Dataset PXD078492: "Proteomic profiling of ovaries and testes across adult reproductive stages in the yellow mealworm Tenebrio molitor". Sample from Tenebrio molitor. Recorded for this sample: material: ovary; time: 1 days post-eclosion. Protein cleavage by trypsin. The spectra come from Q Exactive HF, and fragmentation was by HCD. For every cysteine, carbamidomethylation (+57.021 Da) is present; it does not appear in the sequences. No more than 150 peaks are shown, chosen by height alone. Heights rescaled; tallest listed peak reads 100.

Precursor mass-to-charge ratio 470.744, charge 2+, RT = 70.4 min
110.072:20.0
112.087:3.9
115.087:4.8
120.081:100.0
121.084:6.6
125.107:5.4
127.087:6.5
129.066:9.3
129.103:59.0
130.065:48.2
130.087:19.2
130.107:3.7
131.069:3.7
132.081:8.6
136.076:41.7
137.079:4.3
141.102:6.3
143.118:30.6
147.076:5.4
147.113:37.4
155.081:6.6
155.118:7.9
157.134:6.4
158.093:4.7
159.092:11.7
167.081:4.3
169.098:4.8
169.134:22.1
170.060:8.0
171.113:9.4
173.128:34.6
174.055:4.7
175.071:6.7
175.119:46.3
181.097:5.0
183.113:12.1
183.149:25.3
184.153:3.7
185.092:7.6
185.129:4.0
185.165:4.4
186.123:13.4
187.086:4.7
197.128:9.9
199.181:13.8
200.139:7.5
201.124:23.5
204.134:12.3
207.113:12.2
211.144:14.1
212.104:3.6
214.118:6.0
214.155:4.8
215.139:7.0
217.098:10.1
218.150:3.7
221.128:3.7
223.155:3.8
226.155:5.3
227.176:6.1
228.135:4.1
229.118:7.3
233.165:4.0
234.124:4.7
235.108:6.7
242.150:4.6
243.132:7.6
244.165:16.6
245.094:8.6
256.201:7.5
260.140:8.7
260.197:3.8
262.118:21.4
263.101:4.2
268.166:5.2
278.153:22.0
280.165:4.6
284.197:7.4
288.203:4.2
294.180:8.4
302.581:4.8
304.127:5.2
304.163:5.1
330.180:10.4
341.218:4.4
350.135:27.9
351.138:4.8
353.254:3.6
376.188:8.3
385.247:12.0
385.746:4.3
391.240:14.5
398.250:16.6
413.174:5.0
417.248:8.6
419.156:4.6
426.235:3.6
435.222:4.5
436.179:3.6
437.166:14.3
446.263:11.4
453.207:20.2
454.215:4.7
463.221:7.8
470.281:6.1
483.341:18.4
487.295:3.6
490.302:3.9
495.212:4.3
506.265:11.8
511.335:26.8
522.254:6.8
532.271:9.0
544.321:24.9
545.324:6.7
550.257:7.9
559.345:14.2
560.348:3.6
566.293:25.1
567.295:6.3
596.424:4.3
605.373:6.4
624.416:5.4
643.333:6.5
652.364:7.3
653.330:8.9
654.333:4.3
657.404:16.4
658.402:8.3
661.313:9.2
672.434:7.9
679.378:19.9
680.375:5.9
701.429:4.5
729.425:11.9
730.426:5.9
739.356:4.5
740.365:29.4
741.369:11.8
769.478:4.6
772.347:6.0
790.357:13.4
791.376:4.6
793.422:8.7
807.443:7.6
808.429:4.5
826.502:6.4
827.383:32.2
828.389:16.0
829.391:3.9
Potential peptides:
1. LSSFDLMK [high, 99%]
Modified residues: none | Molecular formula: C42H69N9O13S | Theoretical neutral mass: 939.4736 Da | Intensity explained: 32% | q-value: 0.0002 | Species: Tenebrio molitor
Ion assignments:
imm F: 120.081
imm F isotope: 121.084
y1-H2O: 129.103
y1-NH3: 130.087
y1-H2O isotope: 130.107
y1: 147.113
a2: 173.128
b2-H2O: 183.113
b2: 201.124
y2: 278.153
internal-SFD: 350.135
internal-SFD isotope: 351.138
internal-FDL: 376.188
y3: 391.240
b4: 435.222
internal-SSFD: 437.166
internal-SFDL: 463.221
y4: 506.265
a5: 522.254
b5: 550.257
y5: 653.330
y5 isotope: 654.333
y6: 740.365
y6 isotope: 741.369
y7: 827.383
y7 isotope: 828.389
y7 2nd isotope: 829.391